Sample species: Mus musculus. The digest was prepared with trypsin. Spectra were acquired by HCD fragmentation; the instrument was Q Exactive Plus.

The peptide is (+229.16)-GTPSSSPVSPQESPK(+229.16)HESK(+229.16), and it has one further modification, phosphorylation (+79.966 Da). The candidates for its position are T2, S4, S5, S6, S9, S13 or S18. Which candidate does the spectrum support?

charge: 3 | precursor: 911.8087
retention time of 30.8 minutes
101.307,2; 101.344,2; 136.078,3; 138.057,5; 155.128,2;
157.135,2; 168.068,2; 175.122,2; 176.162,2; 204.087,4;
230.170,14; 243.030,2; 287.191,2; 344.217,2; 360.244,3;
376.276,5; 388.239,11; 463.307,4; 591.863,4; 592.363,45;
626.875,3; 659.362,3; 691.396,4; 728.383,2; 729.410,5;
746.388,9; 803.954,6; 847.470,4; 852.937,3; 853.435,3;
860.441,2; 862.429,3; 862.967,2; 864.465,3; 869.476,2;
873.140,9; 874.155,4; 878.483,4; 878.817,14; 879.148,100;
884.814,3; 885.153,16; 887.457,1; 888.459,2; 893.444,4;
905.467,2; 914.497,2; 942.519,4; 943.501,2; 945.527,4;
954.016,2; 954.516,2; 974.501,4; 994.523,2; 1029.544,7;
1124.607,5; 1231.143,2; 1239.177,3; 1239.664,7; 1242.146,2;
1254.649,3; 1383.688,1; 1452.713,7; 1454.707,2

S13 fits y10++ at 852.937, b9 at 1029.544 and b11 at 1254.649; the alternative, S9, fails to. Modification at S13 explains y2 at 463.307, y6++ at 592.363 and y4 at 729.410; modification at S18 does not. There is a fit between b6 at 746.388, b8 at 942.519 and b9 at 1029.544 and S13, and none between b6 at 746.388, b8 at 942.519 and b9 at 1029.544 and S6. Modified at S13: (+229.16)-GTPSSSPVSPQES(+79.97)PK(+229.16)HESK(+229.16).

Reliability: near certain, 99%
Peak identities: 230.170: tag ion, 287.191: b1, 360.244: a2, 376.276: y1, 388.239: b2, 463.307: y2, 592.363: y6++, 626.875: y7-H3PO4++, 659.362: b5, 691.396: y8-H3PO4++, 728.383: b6-H2O, 729.410: y4, 746.388: b6, 803.954: y10-H3PO4++, 847.470: y11-H3PO4++, 852.937: y10++, 853.435: y10++ iso1, 879.148: precursor-H3PO4+++, 887.457: y11-H2O++, 942.519: b8, 945.527: y13-H3PO4++, 954.016: b15-H3PO4++, 954.516: b15-H3PO4++ iso1, 994.523: y13++, 1029.544: b9, 1124.607: y17-H3PO4++, 1254.649: b11, 1383.688: b12, 1452.713: b13-H3PO4